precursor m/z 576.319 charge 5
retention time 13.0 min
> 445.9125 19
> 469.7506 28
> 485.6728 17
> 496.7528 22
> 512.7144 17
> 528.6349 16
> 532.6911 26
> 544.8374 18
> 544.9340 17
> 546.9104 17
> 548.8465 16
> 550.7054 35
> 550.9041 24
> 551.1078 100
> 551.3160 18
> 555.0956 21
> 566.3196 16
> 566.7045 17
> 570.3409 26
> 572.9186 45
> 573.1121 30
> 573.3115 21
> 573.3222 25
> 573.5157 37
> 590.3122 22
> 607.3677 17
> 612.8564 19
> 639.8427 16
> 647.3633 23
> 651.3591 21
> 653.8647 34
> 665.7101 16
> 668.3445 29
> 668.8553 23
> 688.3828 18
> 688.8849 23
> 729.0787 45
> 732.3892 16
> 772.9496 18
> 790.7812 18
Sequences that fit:
1. AGHNKWSKVRHIKGPKDMERSRIF | 0.90
Modifications: none
Intensity explained: 28%
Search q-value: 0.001
Protein match: Translational activator of cytochrome c oxidase 1 (Taco1, Q8K0Z7)
Precursor neutral mass: 2876.559 Da
Marked peaks: 572.9186 -> parent-NH3^5; 550.7054 -> y22^5; 668.3445 -> y11++; 469.7506 -> y7++; 550.9041 -> y22^5 iso1; 647.3633 -> b17+++; 651.3591 -> b11++; 790.7812 -> y19+++; 566.3196 -> b15+++; 639.8427 -> y10++; 732.3892 -> y12++

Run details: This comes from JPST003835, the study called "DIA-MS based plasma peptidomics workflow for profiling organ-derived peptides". Sample source (organism): Mus musculus. The sample: material: liver; extract: endogenous peptide extract. Keep in mind that nobody digested this sample with a protease before measuring it. Instrument: timsTOF HT.